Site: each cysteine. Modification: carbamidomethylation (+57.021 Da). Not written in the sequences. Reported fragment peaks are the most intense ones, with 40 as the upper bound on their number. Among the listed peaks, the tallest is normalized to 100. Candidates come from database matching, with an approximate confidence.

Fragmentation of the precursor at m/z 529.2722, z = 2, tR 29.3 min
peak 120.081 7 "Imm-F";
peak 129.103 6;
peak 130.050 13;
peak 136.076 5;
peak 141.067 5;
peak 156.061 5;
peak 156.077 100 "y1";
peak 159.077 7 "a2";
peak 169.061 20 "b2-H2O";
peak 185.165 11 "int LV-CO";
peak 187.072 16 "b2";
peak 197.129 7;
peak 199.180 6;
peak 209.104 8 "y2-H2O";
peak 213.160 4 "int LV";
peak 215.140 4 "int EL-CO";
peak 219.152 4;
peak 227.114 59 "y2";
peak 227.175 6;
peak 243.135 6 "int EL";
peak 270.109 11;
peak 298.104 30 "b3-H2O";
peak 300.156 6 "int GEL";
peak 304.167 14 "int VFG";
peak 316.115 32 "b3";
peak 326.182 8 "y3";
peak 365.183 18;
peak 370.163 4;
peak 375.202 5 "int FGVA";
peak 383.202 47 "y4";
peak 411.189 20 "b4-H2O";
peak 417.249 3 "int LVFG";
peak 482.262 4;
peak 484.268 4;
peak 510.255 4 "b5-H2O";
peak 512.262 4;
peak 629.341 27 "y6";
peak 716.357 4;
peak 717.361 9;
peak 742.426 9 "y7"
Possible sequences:
* EGELVFGVAH 99%
Modifications: none | Formula: C48H72N12O15 | Monoisotopic mass: 1056.5240 Da | Backbone bonds with an ion: 7 of 9 | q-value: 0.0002 | Precursor neutral mass: 1056.530 Da | Peptide ends: one end was not made by the enzyme | Stretches of unproven order: E1-G2, V5-F6

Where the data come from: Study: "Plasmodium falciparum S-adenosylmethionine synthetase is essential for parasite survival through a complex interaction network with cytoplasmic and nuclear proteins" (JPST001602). Biotin labelling (50 µM); streptavidin bead enrichment; SP3 tryptic digestion; nanoLC on HSS-T3 C18 with a 40-min gradient; Orbitrap Exploris 480 positive-mode DDA Top10; label-free quantification in MaxQuant; three technical replicates. Cleaved with trypsin. Precursor fragmentation: HCD.